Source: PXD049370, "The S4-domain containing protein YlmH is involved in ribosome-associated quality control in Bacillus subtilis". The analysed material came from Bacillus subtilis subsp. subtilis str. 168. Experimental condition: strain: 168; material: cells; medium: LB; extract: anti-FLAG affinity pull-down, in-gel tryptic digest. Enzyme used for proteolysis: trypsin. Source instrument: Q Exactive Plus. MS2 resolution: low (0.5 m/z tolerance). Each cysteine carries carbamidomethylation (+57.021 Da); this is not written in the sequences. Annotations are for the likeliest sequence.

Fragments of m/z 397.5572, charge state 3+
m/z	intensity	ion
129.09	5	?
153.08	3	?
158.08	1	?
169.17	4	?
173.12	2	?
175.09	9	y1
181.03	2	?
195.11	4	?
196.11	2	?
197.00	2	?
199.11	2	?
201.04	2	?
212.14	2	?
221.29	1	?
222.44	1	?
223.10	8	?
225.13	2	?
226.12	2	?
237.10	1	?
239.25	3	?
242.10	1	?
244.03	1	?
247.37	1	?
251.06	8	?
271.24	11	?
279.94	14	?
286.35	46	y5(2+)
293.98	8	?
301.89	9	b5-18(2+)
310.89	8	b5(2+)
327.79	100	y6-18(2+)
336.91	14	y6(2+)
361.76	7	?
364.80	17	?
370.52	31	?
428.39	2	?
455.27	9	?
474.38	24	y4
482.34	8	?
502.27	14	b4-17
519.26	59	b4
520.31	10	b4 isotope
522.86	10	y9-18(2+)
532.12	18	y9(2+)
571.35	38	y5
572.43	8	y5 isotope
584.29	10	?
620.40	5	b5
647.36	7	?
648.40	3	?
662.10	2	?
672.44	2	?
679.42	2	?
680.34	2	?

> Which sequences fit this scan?
KM[Oxidation]DKTPVTVR [secure, 99%]

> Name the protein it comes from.
Replication initiation factor RepA (repA, Q84BM6), residues 119 to 128.